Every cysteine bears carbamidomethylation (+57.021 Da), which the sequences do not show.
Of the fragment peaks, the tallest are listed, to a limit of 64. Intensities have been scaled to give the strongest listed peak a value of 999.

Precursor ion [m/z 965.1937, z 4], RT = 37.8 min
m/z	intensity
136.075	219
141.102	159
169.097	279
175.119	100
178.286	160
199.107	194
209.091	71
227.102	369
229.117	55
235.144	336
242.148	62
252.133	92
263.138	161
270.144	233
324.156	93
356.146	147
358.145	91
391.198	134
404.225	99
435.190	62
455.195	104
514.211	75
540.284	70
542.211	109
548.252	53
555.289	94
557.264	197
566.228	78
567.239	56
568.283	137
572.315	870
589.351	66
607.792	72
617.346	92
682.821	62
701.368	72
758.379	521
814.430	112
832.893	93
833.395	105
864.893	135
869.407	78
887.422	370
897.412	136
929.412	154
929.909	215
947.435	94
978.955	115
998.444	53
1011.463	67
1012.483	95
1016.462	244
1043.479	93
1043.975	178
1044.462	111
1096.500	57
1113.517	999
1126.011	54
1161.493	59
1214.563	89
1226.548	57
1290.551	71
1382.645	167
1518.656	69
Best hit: YVQPPEM(ox)IGPMRPEQFSDEVEPATPEEGEPATQR
Estimated probability: 45%
Competing matches: YVQPPEMIGPM(ox)RPEQFSDEVEPATPEEGEPATQR (confidence 45%)
Localization is not certain.
Neutral mass: 3856.746 Da
Fragment assignments, assuming the first:
175.119 y1
404.225 y3
572.315 y5
758.379 y7
887.422 y8
1016.462 y9
1113.517 y10
557.264 y10^2
1214.563 y11
607.792 y11^2
1382.645 y13
263.138 b2
391.198 b3
555.289 y5-17
869.407 y8-18
998.444 y9-18
1096.500 y10-17
548.252 y10-18^2
682.821 y13-18^2
568.283 b5-17
235.144 a2
141.102 int. PA-28
169.097 int. PA
199.107 int. TP
209.091 int. PE-18
227.102 int. PE
229.117 int. EV
252.133 int. PAT-18
270.144 int. PAT
324.156 int. PPE
356.146 int. PEE
542.211 int. PEEGE
136.075 immonium Y

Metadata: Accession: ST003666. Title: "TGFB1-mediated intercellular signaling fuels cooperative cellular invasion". This sample is of Homo sapiens origin. The study asks how leader and follower cell subpopulations, isolated from a collectively invading cancer cell population by image-guided selection (SaGA), communicate during cooperative invasion. Conditioned media from the two subpopulations were compared by label-free proteomics to define differences in their secreted proteins. Recorded for this sample: material: conditioned medium; strain: follower subpopulation. Digestion enzyme: trypsin. Note that the data were acquired on Thermo Orbitrap Fusion Lumos Tribrid with HCD fragmentation.